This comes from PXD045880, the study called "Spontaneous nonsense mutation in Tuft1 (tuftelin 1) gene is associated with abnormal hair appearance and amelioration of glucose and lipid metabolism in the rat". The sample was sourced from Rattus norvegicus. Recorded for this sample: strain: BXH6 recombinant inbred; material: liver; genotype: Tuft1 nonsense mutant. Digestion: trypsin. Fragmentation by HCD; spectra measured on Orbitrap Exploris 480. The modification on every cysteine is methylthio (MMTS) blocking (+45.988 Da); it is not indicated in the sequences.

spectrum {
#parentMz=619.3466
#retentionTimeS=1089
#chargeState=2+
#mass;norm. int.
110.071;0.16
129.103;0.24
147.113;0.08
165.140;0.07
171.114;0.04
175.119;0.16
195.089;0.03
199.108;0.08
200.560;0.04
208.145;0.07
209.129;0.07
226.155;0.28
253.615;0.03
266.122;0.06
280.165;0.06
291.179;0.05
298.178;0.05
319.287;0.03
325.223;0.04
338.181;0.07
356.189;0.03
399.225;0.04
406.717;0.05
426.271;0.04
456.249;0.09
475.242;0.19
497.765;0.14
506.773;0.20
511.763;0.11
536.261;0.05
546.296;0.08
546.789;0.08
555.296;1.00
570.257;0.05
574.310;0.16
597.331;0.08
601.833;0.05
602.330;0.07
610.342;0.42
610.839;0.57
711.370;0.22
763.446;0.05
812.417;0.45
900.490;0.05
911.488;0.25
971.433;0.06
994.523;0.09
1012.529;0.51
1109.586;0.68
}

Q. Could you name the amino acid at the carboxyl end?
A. Arginine (R).

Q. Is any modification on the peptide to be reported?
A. Modifications to report: none.

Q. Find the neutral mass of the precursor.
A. (m/z − 1.00728) × 2 = 1236.679 Da.

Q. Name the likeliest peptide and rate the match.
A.
1) KPTVTHVHYR (99%)

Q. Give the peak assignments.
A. y_9²⁺ (555.296), y_9 (1109.586), p-H2O²⁺ 13C (610.839), y_8 (1012.529), y_6 (812.417), p-H2O²⁺ (610.342), b_2 (226.155), y_7 (911.488), y_5 (711.370), y_8²⁺ (506.773), y_3 (475.242), y_4 (574.310), y_1 (175.119), immonium H (110.071), y_8-H2O²⁺ (497.765), y_8-H2O (994.523), y_7²⁺ (456.249), y_9-NH3²⁺ (546.789), internal PT (199.108), y_9-H2O²⁺ (546.296), b_2-H2O (208.145), b_2-NH3 (209.129), y_2 (338.181), internal PTV-H2O (280.165), b_7 (763.446), internal PTV (298.178), b_4 (426.271), internal PT-CO (171.114), internal PTVT (399.225), y_5²⁺ (356.189)

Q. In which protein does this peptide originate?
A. LRRGT00013 (Lpgat1l1, Q6TXI6), residues 174 to 183 (shared; other genes: 1).

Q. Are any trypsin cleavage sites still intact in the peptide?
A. None.